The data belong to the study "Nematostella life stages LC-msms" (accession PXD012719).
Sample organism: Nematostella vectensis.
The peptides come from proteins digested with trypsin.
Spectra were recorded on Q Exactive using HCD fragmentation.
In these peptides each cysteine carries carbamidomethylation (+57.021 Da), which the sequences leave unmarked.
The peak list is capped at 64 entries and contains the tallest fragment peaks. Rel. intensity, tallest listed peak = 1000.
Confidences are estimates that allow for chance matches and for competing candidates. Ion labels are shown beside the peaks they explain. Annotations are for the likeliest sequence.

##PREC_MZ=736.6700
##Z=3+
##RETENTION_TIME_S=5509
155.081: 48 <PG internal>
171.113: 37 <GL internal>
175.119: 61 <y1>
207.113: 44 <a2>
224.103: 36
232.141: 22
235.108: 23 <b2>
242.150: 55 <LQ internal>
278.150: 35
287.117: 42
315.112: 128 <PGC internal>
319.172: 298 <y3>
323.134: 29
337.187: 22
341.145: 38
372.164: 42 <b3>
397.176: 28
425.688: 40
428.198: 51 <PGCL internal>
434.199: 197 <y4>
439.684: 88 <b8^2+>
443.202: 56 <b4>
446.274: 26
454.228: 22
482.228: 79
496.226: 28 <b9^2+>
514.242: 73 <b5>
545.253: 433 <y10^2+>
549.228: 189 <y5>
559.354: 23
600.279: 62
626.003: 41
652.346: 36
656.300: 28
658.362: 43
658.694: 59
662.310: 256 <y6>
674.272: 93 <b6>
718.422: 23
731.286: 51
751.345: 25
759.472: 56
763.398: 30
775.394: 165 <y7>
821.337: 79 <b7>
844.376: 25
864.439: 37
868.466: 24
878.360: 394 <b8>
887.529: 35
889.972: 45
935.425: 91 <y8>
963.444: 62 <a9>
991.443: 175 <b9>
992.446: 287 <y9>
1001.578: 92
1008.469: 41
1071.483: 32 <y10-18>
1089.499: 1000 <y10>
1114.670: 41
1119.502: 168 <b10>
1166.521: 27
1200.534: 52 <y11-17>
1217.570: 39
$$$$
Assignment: FSHAACFGLQPGCLLDDGSR
Estimated probability: 99%
Calculated monoisotopic mass: 2206.9888 Da
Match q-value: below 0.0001
From protein: Peptidase M3A/M3B catalytic domain-containing protein (NEMVEDRAFT_v1g178888, A7RJZ8)
Protein's organism: Nematostella vectensis
Observed mass: 2206.988 Da